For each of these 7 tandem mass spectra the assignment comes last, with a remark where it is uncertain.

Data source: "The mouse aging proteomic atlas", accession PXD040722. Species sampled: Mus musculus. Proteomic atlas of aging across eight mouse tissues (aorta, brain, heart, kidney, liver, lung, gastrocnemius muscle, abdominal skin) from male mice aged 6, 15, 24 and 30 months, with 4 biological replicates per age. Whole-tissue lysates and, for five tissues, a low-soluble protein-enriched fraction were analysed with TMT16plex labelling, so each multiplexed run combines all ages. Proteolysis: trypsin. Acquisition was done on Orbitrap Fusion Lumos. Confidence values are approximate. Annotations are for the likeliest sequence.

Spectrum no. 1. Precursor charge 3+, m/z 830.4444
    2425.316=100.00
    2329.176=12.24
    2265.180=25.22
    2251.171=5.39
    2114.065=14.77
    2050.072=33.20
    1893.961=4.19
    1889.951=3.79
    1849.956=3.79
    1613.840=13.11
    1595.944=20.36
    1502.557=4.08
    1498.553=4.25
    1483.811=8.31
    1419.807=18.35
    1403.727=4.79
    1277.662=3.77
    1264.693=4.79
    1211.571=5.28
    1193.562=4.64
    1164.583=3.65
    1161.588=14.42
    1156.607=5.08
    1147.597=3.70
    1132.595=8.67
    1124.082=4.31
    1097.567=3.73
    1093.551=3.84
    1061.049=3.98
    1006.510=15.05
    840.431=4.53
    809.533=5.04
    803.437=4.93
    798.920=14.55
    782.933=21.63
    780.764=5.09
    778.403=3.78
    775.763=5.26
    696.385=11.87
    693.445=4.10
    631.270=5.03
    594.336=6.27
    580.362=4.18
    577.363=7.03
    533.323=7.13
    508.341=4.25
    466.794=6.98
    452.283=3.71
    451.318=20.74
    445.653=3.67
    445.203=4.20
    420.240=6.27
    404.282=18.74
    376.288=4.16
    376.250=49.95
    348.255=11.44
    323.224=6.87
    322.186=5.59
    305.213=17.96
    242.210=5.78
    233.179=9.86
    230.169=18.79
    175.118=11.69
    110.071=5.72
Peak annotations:
y1 +K[TMTpro]: 451.318
y2 +E: 580.362
y3 +L: 693.445
y10: 1483.811
y15: 2114.065
b1 +[TMTpro]-A: 376.250
b4 +PSW[Dioxidation]: 778.403
b6 +ID: 1006.510
b8 +TG: 1164.583
b9 +L: 1277.662
y10-CH4SO: 1419.807
y15-CH4SO: 2050.072
a1: 348.255
internal PSW[Dioxidation]ID: 631.270
cleaved tag: 305.213
Peptide: [TMTpro]-APSW[Dioxidation]IDTGLSEM[Oxidation]RLEK[TMTpro]
Estimated probability: 0.85
Mods: a TMTpro tag on the N-terminus, dioxidation on W4, oxidation on M12 and a TMTpro tag on K16 | Bond coverage: 8 of 15

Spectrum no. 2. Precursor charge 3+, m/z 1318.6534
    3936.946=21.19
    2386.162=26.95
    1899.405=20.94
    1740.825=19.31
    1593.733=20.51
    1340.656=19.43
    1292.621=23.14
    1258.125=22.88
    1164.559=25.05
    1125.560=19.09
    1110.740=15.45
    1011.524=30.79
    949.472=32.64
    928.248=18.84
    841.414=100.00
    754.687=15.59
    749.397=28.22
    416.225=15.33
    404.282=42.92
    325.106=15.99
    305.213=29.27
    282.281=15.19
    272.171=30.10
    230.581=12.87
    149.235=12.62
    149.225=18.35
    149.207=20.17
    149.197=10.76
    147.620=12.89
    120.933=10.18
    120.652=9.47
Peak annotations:
y2 +PR: 272.171
y4 +GS: 416.225
y8: 841.414
y10 +GL: 1011.524
y11 +N: 1125.560
y13 +SQ: 1340.656
b1 +[TMTpro]-V: 404.282
b4 +SEE: 749.397
b6 +AE: 949.472
b8 +SQ: 1164.559
b9 +Q: 1292.621
b11 +WD: 1593.733
b16: 2386.162
cleaved tag: 305.213
Peptide: [TMTpro]-VSEEAESQQWDTSK[TMTpro]GDQVSQNGLPAEQGSPR as its M+1 isotope
Estimated probability: 0.90
Mods: a TMTpro tag on the N-terminus and a TMTpro tag on K14 | Bond coverage: 13 of 30

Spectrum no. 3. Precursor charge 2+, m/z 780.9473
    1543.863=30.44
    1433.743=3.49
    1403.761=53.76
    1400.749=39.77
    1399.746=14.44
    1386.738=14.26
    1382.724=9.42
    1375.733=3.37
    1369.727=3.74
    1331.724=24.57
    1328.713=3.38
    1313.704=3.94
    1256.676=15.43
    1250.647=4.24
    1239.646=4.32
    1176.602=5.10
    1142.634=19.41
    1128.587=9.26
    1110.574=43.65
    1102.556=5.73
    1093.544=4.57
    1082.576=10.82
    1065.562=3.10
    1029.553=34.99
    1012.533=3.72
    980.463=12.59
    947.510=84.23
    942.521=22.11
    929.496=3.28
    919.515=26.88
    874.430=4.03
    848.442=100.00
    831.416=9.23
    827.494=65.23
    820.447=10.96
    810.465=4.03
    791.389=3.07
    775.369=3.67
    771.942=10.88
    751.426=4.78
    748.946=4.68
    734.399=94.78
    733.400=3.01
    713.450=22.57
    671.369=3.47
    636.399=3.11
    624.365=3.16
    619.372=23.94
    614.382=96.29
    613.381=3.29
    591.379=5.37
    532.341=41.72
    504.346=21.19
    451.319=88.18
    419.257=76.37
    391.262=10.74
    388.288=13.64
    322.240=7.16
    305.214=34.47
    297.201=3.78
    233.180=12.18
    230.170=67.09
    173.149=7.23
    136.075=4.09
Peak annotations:
y1 +K[TMTpro]: 451.319
y2 +Y: 614.382
y3 +V: 713.450
y4 +N: 827.494
y5 +D: 942.521
y6 +S: 1029.553
y7 +L: 1142.634
b1 +[TMTpro]-N: 419.257
b2 +L: 532.341
b3 +S: 619.372
b4 +D: 734.399
b5 +N: 848.442
b6 +V: 947.510
b7 +Y: 1110.574
y4-NH3: 810.465
y6-NH3: 1012.533
b5-NH3: 831.416
b6-H2O: 929.496
b7-NH3: 1093.544
a1: 391.262
a2: 504.346
a3: 591.379
a5: 820.447
a6: 919.515
a7: 1082.576
precursor-H2O++: 771.942
Imm-Y: 136.075
cleaved tag: 305.214
Peptide: [TMTpro]-NLSDNVYK[TMTpro]
Estimated probability: 0.99
Mods: a TMTpro tag on the N-terminus and a TMTpro tag on K8 | Bond coverage: 7 of 7

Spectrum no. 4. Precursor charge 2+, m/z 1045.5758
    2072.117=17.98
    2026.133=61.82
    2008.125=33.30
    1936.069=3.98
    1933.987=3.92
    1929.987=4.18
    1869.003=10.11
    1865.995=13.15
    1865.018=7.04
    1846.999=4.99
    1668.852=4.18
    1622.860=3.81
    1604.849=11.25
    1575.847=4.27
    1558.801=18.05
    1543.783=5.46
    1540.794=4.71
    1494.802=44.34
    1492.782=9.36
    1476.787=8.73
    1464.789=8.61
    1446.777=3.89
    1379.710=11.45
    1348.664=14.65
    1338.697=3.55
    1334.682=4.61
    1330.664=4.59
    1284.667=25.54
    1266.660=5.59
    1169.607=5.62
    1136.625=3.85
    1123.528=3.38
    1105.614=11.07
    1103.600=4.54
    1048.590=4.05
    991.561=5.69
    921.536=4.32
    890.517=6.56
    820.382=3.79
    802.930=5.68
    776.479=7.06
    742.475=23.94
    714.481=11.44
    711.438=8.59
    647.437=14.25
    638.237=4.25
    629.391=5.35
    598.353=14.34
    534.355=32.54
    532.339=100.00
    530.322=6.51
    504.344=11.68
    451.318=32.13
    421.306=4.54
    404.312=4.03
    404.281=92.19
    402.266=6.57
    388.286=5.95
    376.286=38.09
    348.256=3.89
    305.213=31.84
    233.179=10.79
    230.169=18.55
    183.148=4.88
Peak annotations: none made
Peptide: unassigned

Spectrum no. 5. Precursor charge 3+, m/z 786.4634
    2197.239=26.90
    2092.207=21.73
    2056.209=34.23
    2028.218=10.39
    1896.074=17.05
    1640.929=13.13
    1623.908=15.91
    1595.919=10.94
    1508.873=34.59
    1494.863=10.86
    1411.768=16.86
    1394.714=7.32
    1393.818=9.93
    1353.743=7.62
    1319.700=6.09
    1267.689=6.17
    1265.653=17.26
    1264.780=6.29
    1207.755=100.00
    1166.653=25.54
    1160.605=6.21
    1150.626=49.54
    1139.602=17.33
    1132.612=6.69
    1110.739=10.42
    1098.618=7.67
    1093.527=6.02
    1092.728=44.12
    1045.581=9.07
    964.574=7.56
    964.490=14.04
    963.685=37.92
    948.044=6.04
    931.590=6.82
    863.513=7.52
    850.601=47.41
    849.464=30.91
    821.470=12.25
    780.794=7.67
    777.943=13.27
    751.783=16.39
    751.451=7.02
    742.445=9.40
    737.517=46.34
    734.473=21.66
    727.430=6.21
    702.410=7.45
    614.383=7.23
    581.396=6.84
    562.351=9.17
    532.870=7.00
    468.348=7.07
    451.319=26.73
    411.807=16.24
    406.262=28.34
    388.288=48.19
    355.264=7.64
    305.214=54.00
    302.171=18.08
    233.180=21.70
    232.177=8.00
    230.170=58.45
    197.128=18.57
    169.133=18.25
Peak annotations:
y3 +PVS: 302.171
y4 +K[TMTpro]: 734.473
y5 +E: 863.513
y8 +GET: 1150.626
y9 +N[Deamidated]: 1265.653
b1 +[TMTpro]-K[TMTpro]: 737.517
b2 +I: 850.601
b3 +I: 963.685
b4 +E: 1092.728
b5 +N[Deamidated]: 1207.755
b6 +G: 1264.780
b7 +E: 1393.818
b8 +T: 1494.863
b9 +E: 1623.908
b10 +K[TMTpro]: 2056.209
y8-H2O: 1132.612
a9: 1595.919
a10: 2028.218
precursor-NH3+++: 780.794
internal PV-CO: 169.133
internal PV: 197.128
internal EK[TMTpro]: 562.351
cleaved tag: 305.214
Peptide: [TMTpro]-K[TMTpro]IIEN[Deamidated]GETEK[TMTpro]PVS
Estimated probability: 0.99
Mods: a TMTpro tag on the N-terminus, a TMTpro tag on K1, deamidation on N5 and a TMTpro tag on K10 | Bond coverage: 10 of 12

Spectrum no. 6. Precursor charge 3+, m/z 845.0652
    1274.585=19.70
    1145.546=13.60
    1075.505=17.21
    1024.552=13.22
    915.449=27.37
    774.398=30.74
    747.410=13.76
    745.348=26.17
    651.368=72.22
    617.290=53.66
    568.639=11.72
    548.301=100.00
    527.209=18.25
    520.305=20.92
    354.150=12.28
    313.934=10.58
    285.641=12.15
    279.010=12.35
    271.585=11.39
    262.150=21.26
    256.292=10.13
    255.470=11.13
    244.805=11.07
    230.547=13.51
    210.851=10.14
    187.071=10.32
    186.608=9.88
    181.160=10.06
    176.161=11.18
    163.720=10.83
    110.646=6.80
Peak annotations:
y2 +SR: 262.150
y5 +PEE: 617.290
y6 +Q: 745.348
y8 +AV: 915.449
b3 +[TMTpro]-DGA: 548.301
b5 +PE: 774.398
b9: 1145.546
b10 +E: 1274.585
a3: 520.305
internal EG: 187.071
internal PEGQD: 527.209
Peptide: [TMTpro]-DGAPEGQDAENTQAVQPEESR as its M+1 isotope
Estimated probability: 0.90
Mods: a TMTpro tag on the N-terminus | Bond coverage: 8 of 20

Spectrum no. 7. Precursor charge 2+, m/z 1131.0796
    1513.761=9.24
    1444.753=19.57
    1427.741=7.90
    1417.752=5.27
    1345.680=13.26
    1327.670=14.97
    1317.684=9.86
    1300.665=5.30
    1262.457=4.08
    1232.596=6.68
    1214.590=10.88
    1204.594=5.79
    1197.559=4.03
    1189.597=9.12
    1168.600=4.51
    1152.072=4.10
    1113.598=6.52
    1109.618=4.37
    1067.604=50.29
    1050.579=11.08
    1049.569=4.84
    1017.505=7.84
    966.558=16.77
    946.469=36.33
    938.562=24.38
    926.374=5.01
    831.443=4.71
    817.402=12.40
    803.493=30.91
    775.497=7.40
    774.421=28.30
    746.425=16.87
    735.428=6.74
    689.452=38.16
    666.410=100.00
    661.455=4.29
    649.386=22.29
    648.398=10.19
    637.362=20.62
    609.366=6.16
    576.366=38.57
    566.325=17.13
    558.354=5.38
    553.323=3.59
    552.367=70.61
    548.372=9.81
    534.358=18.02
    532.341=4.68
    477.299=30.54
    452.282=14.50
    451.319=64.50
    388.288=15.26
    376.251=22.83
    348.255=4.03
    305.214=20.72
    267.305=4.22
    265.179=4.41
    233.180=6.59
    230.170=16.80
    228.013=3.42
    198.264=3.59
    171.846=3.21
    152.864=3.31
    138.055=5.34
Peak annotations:
y1 +K[+304.2071]: 451.319
y2 +T: 552.367
y3 +N: 666.410
b1 +[+304.2071]-F: 452.282
b2 +N: 566.325
b3 +A: 637.362
b4 +H: 774.421
b5 +G: 831.443
b6 +D: 946.469
b7 +A: 1017.505
b9 +NT: 1232.596
b10 +I: 1345.680
b11 +V: 1444.753
y2-H2O: 534.358
y3-H2O: 648.398
y3-NH3: 649.386
b9-H2O: 1214.590
b10-H2O: 1327.670
a3: 609.366
a4: 746.425
a9: 1204.594
a10: 1317.684
cleaved tag: 305.214
Peptide: [+304.2071]-FNAHGDANTIVC[+45.9877]NTK[+304.2071] as its M+2 isotope
Estimated probability: 0.90